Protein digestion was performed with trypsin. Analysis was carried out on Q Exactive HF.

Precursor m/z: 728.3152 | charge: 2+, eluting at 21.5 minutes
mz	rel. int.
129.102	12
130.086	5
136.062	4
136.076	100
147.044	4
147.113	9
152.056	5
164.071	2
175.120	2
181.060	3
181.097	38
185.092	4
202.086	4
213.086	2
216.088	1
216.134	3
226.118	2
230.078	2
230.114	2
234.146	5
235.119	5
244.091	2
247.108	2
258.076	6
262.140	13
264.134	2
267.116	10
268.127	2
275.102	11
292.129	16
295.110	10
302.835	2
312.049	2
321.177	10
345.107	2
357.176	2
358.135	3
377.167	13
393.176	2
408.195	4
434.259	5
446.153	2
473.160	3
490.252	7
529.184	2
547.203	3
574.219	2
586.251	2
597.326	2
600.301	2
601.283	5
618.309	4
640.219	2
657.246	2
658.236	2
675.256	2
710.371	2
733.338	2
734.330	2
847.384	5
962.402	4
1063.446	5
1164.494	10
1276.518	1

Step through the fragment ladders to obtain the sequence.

Given a precursor m/z of 728.3152 and a charge of 2+, the neutral mass equals 1454.616 Da.

y series, reading in from the C-terminus, initial value water plus a proton (19.018):
y1 147.113: +128.095 = K
y2 262.140: +115.027 = D
y3 377.167: +115.027 = D
y4 490.252: +113.085 = L/I
y5 618.309: +128.057 = Q
y6 733.338: +115.029 = D
y7 847.384: +114.046 = N
y8 962.402: +115.018 = D
y9 1063.446: +101.044 = T
y10 1164.494: +101.048 = T
What remains between the final y ion and the whole peptide (MH+)? 291.13 = possibly Q + Y

In the b series, reading runs from the N-terminus and begins at a proton (1.007):
b2 292.129: +291.122 = possibly Q + Y
b3 393.176: +101.047 = T

Putting the steps together: {291.122}TTDNDQLDDK. This is not a full sequence. Read L as L or I.

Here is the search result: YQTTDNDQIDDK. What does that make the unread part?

Gap 291.122 -> YQ (291.122)
Its calculated mass is 1454.616 Da, and the precursor gives 1454.616.

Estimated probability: 99%
Peak labels: 129.102 = y1-H2O, 130.086 = y1-NH3, 136.076 = imm. Y, 147.113 = y1, 230.078 = int(DN), 230.114 = int(QT), 244.091 = int(DQ), 262.140 = y2, 264.134 = a2, 275.102 = b2-NH3, 292.129 = b2, 345.107 = int(DND), 357.176 = int(DQI), 358.135 = int(NDQ), 377.167 = y3, 393.176 = b3, 446.153 = int(TDND), 473.160 = int(DNDQ), 490.252 = y4, 600.301 = y5-H2O, 601.283 = y5-NH3, 618.309 = y5, 733.338 = y6, 847.384 = y7, 962.402 = y8, 1063.446 = y9, 1164.494 = y10